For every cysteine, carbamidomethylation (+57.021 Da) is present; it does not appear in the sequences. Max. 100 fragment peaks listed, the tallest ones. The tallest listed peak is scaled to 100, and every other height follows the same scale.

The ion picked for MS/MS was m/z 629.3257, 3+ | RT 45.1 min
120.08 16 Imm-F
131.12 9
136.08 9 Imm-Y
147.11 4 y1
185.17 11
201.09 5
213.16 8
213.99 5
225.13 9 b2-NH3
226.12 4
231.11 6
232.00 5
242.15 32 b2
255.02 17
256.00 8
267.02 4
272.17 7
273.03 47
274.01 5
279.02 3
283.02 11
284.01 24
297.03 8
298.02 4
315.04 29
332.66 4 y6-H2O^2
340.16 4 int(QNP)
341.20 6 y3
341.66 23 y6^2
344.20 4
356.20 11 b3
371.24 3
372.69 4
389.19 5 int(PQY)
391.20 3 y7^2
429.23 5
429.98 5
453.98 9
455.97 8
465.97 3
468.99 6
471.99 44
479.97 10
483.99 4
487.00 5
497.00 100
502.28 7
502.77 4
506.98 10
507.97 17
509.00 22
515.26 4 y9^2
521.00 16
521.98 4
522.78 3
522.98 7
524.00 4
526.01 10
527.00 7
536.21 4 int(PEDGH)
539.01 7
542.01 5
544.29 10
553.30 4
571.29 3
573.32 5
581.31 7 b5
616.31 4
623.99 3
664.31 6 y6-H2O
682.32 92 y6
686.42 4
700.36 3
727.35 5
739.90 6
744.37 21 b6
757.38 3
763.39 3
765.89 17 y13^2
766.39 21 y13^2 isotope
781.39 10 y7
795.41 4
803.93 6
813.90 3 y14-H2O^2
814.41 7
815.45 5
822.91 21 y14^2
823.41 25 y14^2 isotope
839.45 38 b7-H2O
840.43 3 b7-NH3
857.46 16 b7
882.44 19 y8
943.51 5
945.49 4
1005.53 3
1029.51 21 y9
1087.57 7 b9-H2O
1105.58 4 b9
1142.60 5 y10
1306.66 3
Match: LQNPQYIFTVPEDGHK
Confidence: confident, 99%
Alternative assignments: nothing close
PTMs: none | Mass error: +9.7 ppm | Explained intensity: 42% | Backbone bonds with an ion: 10 of 15 | Observed mass: 1884.955 Da | Stretches of unproven order: L1-Q2, P4-Q5, P11-D13, G14-H15

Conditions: Organism(s): Homo sapiens. Fragmentation type: HCD.